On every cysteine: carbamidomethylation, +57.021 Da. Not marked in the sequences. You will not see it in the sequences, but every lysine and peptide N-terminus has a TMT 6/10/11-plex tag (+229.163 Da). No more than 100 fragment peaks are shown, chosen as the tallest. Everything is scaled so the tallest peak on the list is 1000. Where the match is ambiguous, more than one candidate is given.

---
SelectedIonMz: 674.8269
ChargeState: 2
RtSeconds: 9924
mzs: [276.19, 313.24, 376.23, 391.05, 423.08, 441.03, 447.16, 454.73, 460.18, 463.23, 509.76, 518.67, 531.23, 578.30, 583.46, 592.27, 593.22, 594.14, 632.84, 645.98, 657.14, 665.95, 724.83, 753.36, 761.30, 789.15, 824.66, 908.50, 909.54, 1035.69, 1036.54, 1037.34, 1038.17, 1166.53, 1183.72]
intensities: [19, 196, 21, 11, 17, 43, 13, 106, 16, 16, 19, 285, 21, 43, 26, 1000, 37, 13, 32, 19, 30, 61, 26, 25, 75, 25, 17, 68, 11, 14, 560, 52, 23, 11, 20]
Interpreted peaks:
313.24,y2
441.03,y3
531.23,b3
761.30,b5
908.50,b6
1036.54,b7
665.95,precursor-H2O²⁺
909.54,b6+i
1037.34,b7+i
Likeliest peptide: MVADDFQFF - 99%
Chemical formula: C61[13C]4H90N11[15N]O17S; Matched intensity: 37%; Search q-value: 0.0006; Measured neutral mass: 1347.639 Da; Stretches of unproven order: M1-A3

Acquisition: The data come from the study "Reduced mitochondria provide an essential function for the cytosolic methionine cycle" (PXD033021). Species of origin: Paratrimastix pyriformis. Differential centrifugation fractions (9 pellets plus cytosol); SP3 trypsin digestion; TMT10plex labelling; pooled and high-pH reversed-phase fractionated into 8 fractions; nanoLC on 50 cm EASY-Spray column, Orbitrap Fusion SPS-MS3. The sample: material: cells; tmt channels: differential centrifugation subcellular fractions (LOPIT). Proteins were digested with trypsin. Mass spectrometer: Orbitrap Fusion. Fragmentation method: CID. Fragments were measured at unit resolution, so match them within 0.5 m/z.